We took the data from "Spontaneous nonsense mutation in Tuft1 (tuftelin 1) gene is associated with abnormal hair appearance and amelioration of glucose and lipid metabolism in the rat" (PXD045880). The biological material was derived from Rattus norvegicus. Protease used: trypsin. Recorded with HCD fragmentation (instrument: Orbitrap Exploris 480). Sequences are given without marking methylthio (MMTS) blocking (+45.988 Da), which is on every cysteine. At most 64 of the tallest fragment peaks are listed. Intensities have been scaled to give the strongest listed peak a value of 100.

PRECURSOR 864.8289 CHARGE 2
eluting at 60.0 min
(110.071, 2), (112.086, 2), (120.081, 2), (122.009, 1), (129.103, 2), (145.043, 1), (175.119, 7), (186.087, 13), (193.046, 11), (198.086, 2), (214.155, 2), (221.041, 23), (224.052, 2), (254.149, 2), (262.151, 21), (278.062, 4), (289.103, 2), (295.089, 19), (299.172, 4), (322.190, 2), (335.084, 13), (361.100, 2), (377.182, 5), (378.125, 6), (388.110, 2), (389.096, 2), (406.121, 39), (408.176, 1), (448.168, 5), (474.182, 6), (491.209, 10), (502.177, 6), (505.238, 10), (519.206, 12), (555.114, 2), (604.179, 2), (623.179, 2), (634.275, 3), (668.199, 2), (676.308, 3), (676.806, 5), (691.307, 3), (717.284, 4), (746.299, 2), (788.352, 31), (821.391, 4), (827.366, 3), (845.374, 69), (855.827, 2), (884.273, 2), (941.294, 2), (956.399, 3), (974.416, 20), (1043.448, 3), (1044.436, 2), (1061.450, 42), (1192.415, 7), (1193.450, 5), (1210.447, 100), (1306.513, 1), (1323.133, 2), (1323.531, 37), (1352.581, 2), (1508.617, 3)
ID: ACGQICSEGPGEQDSR [0.99]
Mods: only the fixed ones
Error: +3.5 ppm
Cleavages seen: 14 of 15
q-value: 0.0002
Measured neutral mass: 1727.643 Da
Peak annotations: y_1 +R = 175.119; y_2 +S = 262.151; y_3 +D = 377.182; y_4 +Q = 505.238; y_5 +E = 634.275; y_6 +G = 691.307; y_7 +P = 788.352; y_8 +G = 845.374; y_9 +E = 974.416; y_10 +S = 1061.450; y_11 +C = 1210.447; y_12 +I = 1323.531; y_14 +GQ = 1508.617; b_2 +AC = 221.041; b_3 +G = 278.062; b_4 +Q = 406.121; b_5 +I = 519.206; b_6 +C = 668.199; b_8 +SE = 884.273; b_9 +G = 941.294; y_8-H2O = 827.366; y_9-H2O = 956.399; y_10-H2O = 1043.448; y_12-NH3 = 1306.513; y_13-H2O 2+ = 717.284; y_14-NH3 2+ = 746.299; b_4-H2O = 388.110; b_4-NH3 = 389.096; b_5-NH3 = 502.177; a_2 = 193.046; a_4 = 378.125; a_5 = 491.209; parent-H2O 2+ = 855.827; int(GQ) = 186.087; int(GQI) = 299.172; int(CGQ) = 335.084; int(CGQI) = 448.168; imm. R-NH3 = 112.086